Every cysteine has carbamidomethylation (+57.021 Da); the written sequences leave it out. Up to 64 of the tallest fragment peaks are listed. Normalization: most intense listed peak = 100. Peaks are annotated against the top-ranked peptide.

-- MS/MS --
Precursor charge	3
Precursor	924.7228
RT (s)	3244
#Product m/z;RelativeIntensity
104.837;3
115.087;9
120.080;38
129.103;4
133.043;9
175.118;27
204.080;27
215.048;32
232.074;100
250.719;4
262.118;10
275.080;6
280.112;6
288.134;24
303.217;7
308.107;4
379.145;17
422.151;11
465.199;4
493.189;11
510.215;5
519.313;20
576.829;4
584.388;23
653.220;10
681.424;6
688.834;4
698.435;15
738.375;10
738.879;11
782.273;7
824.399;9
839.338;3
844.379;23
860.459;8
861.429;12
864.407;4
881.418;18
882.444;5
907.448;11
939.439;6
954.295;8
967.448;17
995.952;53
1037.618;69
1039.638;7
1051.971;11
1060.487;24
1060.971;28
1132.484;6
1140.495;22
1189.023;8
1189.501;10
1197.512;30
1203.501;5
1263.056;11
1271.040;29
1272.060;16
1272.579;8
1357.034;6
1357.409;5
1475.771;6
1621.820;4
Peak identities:
175.118 → y1 +R
303.217 → y2 +K
584.388 → y5 +PAL
698.435 → y6 +N
1037.618 → y9 +PNK
519.313 → y9++
576.829 → y10++ +D
1475.771 → y12 +CY
738.375 → y12++
824.399 → y14++ +GD
881.418 → y15++ +N
967.448 → y17++ +GD
995.952 → y18++ +G
1060.487 → y19++ +E
1140.495 → y20++ +C
1197.512 → y21++ +N
1271.040 → y22++ +F
232.074 → b2 +AC
379.145 → b3 +F
493.189 → b4 +N
653.220 → b5 +C
782.273 → b6 +E
1051.971 → y19-NH3++
1189.023 → y21-NH3++
204.080 → a2
262.118 → internal FN
275.080 → internal NC
280.112 → internal CF-CO
308.107 → internal CF
422.151 → internal CFN
120.080 → F immonium
133.043 → C(cam) immonium
738.879 → y12++ 13C
Top candidate: ACFNCEGGDNGDCYDPNKNPALKR - 0.99
Elemental formula: C112H170N36O41S3 | Explained intensity: 70% | Bond coverage: 15 of 23 | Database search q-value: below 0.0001 | Precursor neutral mass: 2771.147 Da

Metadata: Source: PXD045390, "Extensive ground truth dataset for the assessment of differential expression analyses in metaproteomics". Cleavage enzyme: trypsin. Peptides were fragmented with HCD and the spectra were recorded on Orbitrap Exploris 480.